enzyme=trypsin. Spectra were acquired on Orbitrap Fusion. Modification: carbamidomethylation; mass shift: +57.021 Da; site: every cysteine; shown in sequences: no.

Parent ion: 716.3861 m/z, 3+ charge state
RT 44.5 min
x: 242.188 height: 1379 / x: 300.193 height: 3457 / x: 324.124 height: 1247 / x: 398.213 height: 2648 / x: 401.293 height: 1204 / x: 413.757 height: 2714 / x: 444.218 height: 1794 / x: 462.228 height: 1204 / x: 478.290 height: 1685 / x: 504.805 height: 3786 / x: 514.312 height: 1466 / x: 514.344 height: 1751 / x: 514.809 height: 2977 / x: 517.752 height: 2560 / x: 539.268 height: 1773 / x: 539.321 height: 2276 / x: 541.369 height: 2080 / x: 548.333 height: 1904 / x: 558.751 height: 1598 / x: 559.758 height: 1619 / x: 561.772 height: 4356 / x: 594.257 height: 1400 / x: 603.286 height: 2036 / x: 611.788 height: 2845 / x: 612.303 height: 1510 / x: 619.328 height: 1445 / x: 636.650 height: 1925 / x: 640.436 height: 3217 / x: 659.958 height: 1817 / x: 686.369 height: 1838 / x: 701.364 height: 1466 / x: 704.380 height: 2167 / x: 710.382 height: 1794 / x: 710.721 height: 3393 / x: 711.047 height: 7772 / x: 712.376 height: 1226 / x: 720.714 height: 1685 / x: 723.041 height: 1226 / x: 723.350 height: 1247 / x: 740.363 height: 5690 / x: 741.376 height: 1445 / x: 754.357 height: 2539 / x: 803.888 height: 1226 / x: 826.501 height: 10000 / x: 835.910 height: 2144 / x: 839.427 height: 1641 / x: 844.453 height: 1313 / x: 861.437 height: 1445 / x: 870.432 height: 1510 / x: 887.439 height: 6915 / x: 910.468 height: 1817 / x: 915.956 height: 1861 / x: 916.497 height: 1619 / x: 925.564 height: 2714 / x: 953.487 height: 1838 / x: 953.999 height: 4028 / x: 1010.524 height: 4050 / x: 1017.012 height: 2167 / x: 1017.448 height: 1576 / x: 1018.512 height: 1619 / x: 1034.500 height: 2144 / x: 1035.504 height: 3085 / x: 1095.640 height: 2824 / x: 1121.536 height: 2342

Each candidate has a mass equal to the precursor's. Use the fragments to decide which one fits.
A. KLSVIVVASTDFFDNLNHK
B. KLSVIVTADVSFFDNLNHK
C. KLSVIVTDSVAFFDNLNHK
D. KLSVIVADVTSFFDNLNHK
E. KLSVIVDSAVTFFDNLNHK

D fits best.

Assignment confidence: very high
Marked peaks: 398.213 -> y3 +NHK, 740.363 -> y6 +DNL, 887.439 -> y7 +F, 444.218 -> y7^2, 1034.500 -> y8 +F, 517.752 -> y8^2, 1121.536 -> y9 +S, 611.788 -> y10^2 +T, 754.357 -> y13^2 +ADV, 803.888 -> y14^2 +V, 953.487 -> y17^2 +SVI, 242.188 -> b2 +KL, 541.369 -> b5 +SVI, 640.436 -> b6 +V, 826.501 -> b8 +AD, 413.757 -> b8^2, 925.564 -> b9 +V, 723.350 -> y6-NH3, 603.286 -> y10-NH3^2, 504.805 -> b10-H2O^2, 1095.640 -> b11-H2O, 710.382 -> precursor-H2O^3, 710.721 -> precursor-NH3^3